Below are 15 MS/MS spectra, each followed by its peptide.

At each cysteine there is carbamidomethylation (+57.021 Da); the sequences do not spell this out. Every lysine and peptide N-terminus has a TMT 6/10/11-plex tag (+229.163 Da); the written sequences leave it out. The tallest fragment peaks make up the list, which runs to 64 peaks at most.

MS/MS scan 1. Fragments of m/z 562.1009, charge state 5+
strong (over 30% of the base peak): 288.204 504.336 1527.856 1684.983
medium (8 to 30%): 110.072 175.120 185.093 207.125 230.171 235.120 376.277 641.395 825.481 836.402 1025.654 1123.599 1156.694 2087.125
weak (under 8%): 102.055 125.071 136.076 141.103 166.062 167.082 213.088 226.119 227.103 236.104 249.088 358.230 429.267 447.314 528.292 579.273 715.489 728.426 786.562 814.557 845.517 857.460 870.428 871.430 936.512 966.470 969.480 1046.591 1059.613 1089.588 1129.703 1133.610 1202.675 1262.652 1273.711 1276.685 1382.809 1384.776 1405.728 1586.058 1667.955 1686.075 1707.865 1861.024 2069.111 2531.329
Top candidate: KEENSTEEQALEDQNAKR
Reliability: 0.90
Interpreted peaks: 230.171 is tag ion, 175.120 is y1, 1276.685 is b7, 845.517 is b3, 1089.588 is y7, 1202.675 is y8, 102.055 is immonium E, 1273.711 is y9, 1405.728 is b8, 1046.591 is b5

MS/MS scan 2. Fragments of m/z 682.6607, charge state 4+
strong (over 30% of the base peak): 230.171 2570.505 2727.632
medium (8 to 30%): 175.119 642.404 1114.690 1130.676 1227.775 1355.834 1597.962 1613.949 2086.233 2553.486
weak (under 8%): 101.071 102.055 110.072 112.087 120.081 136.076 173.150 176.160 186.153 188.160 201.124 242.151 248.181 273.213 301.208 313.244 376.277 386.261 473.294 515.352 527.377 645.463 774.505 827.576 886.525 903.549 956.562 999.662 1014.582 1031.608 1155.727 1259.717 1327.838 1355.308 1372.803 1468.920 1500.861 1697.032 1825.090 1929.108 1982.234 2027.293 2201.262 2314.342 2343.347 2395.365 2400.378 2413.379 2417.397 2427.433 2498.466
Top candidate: ALLDKDLQIEVQEELKR
Reliability: 0.99
Interpreted peaks: 2727.632 is precursor, 230.171 is tag ion, 1114.690 is b6, 1355.834 is b8, 2086.233 is y13, 175.119 is y1, 1130.676 is y7, 642.404 is b4, 1597.962 is b10, 1227.775 is b7, 1613.949 is y11, 301.208 is b1, 774.505 is y4, 645.463 is y3, 1259.717 is y8, 1468.920 is b9, 1372.803 is y9, 101.071 is immonium Q, 273.213 is a1, 2314.342 is y15, 2427.433 is y16, 1500.861 is y10, 527.377 is b3, 1697.032 is b11, 1327.838 is a8, 102.055 is immonium E, 1031.608 is y6, 999.662 is b5, 515.352 is y2-NH3, 2201.262 is y14, 1014.582 is y6-NH3, 1825.090 is b12, 903.549 is y5, 112.087 is immonium R-NH3, 886.525 is y5-NH3

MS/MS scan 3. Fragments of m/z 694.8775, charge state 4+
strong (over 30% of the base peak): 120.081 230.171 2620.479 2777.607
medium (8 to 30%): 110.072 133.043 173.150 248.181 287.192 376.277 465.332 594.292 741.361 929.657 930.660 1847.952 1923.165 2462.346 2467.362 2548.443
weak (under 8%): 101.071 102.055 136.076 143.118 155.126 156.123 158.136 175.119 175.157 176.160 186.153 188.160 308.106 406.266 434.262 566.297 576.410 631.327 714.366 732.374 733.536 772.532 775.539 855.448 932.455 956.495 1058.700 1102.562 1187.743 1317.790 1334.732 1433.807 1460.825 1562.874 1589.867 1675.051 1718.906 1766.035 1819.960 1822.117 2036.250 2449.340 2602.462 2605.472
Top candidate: ANTDTAELGIQVCALTVEKER
Reliability: 0.90
Interpreted peaks: 230.171 is tag ion, 133.043 is immonium C(cam), 714.366 is b5-H2O, 175.119 is y1, 932.455 is b7, 1334.732 is y9, 631.327 is b4, 102.055 is immonium E, 732.374 is b5, 1102.562 is b9, 1433.807 is y10, 101.071 is immonium Q

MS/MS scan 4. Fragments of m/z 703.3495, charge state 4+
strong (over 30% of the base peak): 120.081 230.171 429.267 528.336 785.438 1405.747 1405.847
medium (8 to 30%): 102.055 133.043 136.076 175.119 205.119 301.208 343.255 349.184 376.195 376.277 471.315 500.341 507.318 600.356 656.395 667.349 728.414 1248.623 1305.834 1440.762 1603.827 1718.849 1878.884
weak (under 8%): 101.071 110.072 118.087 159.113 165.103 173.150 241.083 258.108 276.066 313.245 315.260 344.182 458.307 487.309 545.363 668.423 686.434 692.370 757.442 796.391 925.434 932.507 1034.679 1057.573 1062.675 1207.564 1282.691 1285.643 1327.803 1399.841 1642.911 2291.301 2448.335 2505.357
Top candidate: AQVQEFCDYGTKEECMK
Reliability: 0.99
Interpreted peaks: 230.171 is tag ion, 120.081 is immonium F, 429.267 is b2, 785.438 is b5, 528.336 is b3, 656.395 is b4, 1440.762 is y8, 1603.827 is y9, 376.277 is y1, 136.076 is immonium Y, 1718.849 is y10, 133.043 is immonium C(cam), 102.055 is immonium E, 667.349 is y3, 1878.884 is y11, 301.208 is b1, 507.318 is y2, 500.341 is a3, 101.071 is immonium Q, 276.066 is int. CD, 258.108 is int. QE, 757.442 is a5, 932.507 is b6, 1282.691 is y6, 692.370 is y7^2, 487.309 is int. KE, 796.391 is y4, 1207.564 is b8, 925.434 is y5

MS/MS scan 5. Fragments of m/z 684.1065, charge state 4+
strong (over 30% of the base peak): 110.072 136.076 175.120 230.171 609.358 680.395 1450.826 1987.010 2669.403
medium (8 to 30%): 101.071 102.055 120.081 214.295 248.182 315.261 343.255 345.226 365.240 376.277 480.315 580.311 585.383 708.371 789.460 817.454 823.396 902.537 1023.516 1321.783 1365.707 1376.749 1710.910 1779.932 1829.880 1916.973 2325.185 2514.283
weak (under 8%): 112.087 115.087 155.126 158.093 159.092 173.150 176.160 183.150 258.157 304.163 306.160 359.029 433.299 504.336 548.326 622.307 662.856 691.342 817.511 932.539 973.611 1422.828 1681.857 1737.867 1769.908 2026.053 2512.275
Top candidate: LHEAHFKEMESIDQYIER
Reliability: 0.99
Interpreted peaks: 230.171 is tag ion, 110.072 is immonium H, 175.120 is y1, 136.076 is immonium Y, 609.358 is b3, 680.395 is b4, 1450.826 is b8, 789.460 is a5, 120.081 is immonium F, 708.371 is y5, 343.255 is b1, 823.396 is y6, 102.055 is immonium E, 480.315 is b2, 1710.910 is b10, 817.454 is b5, 1321.783 is b7, 1916.973 is y13, 1779.932 is b11-H2O, 1023.516 is y8, 101.071 is immonium Q, 315.261 is a1, 580.311 is y4, 1422.828 is a8, 691.342 is y5-NH3, 2026.053 is b13, 158.093 is y1-NH3, 1769.908 is y12, 112.087 is immonium R-NH3, 304.163 is y2

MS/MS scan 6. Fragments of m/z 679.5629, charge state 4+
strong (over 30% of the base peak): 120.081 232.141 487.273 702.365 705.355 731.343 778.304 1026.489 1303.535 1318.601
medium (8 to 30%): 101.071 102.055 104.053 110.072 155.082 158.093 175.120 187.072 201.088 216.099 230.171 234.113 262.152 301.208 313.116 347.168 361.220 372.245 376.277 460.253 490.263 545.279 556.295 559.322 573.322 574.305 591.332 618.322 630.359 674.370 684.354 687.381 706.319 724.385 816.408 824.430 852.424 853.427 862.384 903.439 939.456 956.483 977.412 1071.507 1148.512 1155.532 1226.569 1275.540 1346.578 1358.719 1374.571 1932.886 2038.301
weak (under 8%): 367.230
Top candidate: AADSQNSGEGNTGAAESSFSQEVSR
Reliability: 0.99
Interpreted peaks: 487.273 is b3, 705.355 is y6, 702.365 is b5, 120.081 is immonium F, 1026.489 is y9, 175.120 is y1, 230.171 is tag ion, 574.305 is b4, 102.055 is immonium E, 939.456 is y8, 816.408 is b6, 361.220 is y3, 262.152 is y2, 372.245 is b2, 490.263 is y4, 1226.569 is y11, 1155.532 is y10, 556.295 is b4-H2O, 618.322 is y5, 852.424 is y7, 158.093 is y1-NH3, 301.208 is b1, 101.071 is immonium Q, 684.354 is b5-H2O, 903.439 is b7, 674.370 is a5

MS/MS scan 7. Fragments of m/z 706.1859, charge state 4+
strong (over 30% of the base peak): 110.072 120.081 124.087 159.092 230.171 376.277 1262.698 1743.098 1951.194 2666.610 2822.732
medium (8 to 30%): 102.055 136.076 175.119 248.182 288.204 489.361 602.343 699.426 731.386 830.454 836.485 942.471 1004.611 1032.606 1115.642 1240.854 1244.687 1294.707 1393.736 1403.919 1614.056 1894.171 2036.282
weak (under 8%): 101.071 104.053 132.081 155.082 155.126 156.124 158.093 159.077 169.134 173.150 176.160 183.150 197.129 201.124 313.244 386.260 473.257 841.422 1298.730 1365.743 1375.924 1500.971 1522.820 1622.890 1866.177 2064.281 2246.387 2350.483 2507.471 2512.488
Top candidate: AGDTTKFDVEVLKQLLK
Reliability: 0.90
Interpreted peaks: 230.171 is tag ion, 120.081 is immonium F, 376.277 is y1, 1032.606 is b6, 1294.707 is b8, 489.361 is y2, 102.055 is immonium E, 1004.611 is a6, 1522.820 is b10, 473.257 is b3, 101.071 is immonium Q

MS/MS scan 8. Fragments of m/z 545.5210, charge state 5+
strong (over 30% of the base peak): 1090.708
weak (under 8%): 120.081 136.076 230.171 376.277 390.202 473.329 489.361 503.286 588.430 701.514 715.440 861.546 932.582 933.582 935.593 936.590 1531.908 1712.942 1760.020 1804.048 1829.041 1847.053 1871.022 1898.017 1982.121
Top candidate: NKEATGKDVESYLQPK
Reliability: 0.90
Interpreted peaks: 230.171 is tag ion, 376.277 is y1, 473.329 is y2, 1847.053 is b11, 1760.020 is b10, 1829.041 is b11-H2O, 1531.908 is b8, 136.076 is immonium Y

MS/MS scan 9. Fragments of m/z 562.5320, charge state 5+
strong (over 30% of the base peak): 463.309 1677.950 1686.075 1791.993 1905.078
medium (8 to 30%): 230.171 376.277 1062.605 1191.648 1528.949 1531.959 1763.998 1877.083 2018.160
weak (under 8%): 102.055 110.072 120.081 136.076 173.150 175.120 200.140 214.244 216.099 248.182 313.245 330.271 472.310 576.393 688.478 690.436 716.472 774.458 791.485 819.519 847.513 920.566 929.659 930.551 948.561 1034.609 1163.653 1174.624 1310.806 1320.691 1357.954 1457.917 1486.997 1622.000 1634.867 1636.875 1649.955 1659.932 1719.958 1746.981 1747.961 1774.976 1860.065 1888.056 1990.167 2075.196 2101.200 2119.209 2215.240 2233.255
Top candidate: KEMTNEEKNIITNLSK
Reliability: 0.99
Interpreted peaks: 1791.993 is b9, 463.309 is y2, 1905.078 is b10, 1677.950 is b8, 1877.083 is a10, 1763.998 is a9, 230.171 is tag ion, 376.277 is y1, 1062.605 is b5, 1191.648 is b6, 2018.160 is b11, 2101.200 is b12-H2O, 1649.955 is a8, 1774.976 is b9-NH3, 576.393 is y3, 847.513 is b3, 791.485 is y5, 716.472 is b2, 948.561 is b4, 1320.691 is b7, 2233.255 is b13, 690.436 is y4, 102.055 is immonium E, 774.458 is y5-NH3, 1659.932 is b8-H2O, 216.099 is int. TN, 930.551 is b4-H2O, 2119.209 is b12, 1163.653 is a6, 1888.056 is b10-NH3, 2215.240 is b13-H2O, 472.310 is int. KN, 920.566 is a4, 1990.167 is a11, 1174.624 is b6-NH3, 1034.609 is a5, 688.478 is a2, 819.519 is a3

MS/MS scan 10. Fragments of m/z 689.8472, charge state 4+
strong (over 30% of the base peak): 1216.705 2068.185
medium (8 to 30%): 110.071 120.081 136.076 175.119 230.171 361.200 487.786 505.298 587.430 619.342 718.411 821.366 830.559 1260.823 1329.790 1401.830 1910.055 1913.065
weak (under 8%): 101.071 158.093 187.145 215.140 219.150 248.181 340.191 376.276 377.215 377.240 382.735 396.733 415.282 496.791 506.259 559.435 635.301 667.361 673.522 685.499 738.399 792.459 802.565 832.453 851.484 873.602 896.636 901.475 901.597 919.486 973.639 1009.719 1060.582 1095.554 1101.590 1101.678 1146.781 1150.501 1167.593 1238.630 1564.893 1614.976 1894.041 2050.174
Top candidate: FQNVNSVTIFVQSNQGEEETTR
Reliability: 0.99
Interpreted peaks: 619.342 is b3, 230.171 is tag ion, 120.081 is immonium F, 175.119 is y1, 505.298 is b2, 821.366 is y7, 718.411 is b4, 901.475 is b6-H2O, 919.486 is b6, 101.071 is immonium Q, 1101.590 is b8-H2O, 1150.501 is y10, 377.240 is b1, 635.301 is y5, 832.453 is b5, 158.093 is y1-NH3, 506.259 is y4, 377.215 is y3

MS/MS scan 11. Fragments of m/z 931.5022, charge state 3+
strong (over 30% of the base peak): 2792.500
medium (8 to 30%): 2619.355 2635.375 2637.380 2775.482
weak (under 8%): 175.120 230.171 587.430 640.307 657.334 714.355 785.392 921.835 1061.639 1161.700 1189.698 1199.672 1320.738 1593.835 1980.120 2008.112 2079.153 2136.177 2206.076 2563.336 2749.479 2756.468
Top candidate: KTTQSGQMSGEGKAGPPGGSSR
Reliability: 0.90
Interpreted peaks: 2792.500 is precursor, 2136.177 is b15, 230.171 is tag ion, 1189.698 is b7, 1199.672 is y11, 714.355 is y8, 657.334 is y7, 2008.112 is b13, 175.120 is y1, 2206.076 is y21, 785.392 is y9, 2079.153 is b14, 587.430 is b1, 1320.738 is b8, 1161.700 is a7, 1593.835 is b11, 1980.120 is a13, 1061.639 is b6, 640.307 is y7-NH3

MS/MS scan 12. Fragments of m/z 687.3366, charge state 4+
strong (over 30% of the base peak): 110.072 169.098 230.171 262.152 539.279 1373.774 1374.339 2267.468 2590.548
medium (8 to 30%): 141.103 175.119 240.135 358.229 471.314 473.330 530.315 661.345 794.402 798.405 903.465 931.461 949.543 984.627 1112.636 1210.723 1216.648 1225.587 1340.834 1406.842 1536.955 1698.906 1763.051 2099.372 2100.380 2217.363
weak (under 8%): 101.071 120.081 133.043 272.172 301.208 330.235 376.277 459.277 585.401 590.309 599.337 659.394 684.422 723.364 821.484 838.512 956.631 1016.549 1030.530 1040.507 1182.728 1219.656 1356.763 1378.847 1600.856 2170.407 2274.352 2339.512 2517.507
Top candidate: GHDPSAHVLACFGGAGGQHACAIAR
Reliability: 0.90
Interpreted peaks: 230.171 is tag ion, 110.072 is immonium H, 539.279 is b3, 931.461 is b7, 903.465 is a7, 794.402 is b6, 175.119 is y1, 661.345 is y6, 1225.587 is y13, 798.405 is y7, 1040.507 is y10, 1030.530 is b8, 723.364 is b5, 590.309 is y5, 133.043 is immonium C(cam), 120.081 is immonium F, 101.071 is immonium Q

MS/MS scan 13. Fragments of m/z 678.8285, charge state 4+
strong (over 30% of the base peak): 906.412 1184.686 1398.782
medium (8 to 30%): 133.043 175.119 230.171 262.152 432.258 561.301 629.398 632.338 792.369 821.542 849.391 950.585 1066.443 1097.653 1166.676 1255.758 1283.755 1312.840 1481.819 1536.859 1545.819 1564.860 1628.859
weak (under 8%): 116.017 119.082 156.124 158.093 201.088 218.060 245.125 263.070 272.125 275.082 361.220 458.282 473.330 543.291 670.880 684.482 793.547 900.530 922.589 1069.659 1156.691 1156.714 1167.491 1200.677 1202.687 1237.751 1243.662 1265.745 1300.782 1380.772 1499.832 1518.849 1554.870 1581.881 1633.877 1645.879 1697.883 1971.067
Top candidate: PKHEFSVDM[Oxidation]TCGGCAEAVSR
Reliability: 0.98
Interpreted peaks: 1398.782 is b8, 1184.686 is b6, 906.412 is y9, 950.585 is b4, 1166.676 is b6-H2O, 1097.653 is b5, 632.338 is y6, 133.043 is immonium C(cam), 432.258 is y4, 1545.819 is b9, 1283.755 is b7, 561.301 is y5, 1481.819 is b9-CH4SO, 230.171 is tag ion, 1255.758 is a7, 175.119 is y1, 849.391 is y8, 821.542 is b3, 1628.859 is b10-H2O, 792.369 is y7, 262.152 is y2, 1066.443 is y10, 1156.691 is a6, 1069.659 is a5, 1265.745 is b7-H2O, 361.220 is y3, 275.082 is int. CGG, 922.589 is a4, 245.125 is y2-NH3, 201.088 is int. AE, 793.547 is a3, 272.125 is int. AEA, 218.060 is int. CG, 684.482 is b2, 263.070 is int. DM[Oxidation], 158.093 is y1-NH3, 1167.491 is y11, 1380.772 is b8-H2O, 543.291 is y5-H2O

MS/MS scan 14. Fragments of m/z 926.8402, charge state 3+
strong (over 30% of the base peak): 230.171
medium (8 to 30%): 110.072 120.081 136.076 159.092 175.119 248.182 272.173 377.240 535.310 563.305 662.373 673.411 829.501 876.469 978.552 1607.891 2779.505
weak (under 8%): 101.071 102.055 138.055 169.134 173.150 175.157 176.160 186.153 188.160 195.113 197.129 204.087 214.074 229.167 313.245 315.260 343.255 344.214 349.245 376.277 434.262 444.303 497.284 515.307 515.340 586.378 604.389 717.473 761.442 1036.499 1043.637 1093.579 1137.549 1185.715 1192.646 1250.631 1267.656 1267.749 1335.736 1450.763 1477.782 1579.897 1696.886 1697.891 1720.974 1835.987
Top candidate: LTAASVGVQGSGWGWLGFNKER
Reliability: 0.90
Interpreted peaks: 230.171 is tag ion, 829.501 is b7, 159.092 is immonium W, 175.119 is y1, 120.081 is immonium F, 673.411 is b5, 343.255 is b1, 586.378 is b4, 315.260 is a1, 515.340 is b3, 101.071 is immonium Q, 444.303 is b2, 1335.736 is y9, 102.055 is immonium E

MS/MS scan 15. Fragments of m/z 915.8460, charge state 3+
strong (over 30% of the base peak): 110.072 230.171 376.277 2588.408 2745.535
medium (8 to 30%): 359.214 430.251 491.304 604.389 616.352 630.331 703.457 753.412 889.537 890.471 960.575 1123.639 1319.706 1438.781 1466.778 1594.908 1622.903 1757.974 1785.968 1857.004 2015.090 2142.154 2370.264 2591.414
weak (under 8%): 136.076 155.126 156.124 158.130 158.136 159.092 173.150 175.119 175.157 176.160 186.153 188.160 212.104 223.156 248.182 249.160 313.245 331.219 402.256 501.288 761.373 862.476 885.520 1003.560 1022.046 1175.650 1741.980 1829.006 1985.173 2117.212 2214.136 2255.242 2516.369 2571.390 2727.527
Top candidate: AEATTLHVAPQGTAMAVSTFRK
Reliability: 0.90
Interpreted peaks: 2745.535 is precursor, 230.171 is tag ion, 376.277 is y1, 110.072 is immonium H, 1622.903 is y13, 2370.264 is b21, 1123.639 is b9, 890.471 is b16^2, 430.251 is b2, 501.288 is b3, 2214.136 is b20, 402.256 is a2

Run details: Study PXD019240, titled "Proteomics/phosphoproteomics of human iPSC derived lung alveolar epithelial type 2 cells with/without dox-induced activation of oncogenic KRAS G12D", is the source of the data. The sample was obtained from Homo sapiens. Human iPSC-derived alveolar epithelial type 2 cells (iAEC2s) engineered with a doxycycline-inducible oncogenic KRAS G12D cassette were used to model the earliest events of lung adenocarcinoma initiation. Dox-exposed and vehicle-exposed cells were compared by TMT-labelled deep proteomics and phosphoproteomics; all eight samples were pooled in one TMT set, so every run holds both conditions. Proteolysis was carried out with trypsin. The instrument in this experiment was Q Exactive HF-X. The peak lists were processed by MaxQuant, which moves fragments of known charge to their 1+ m/z.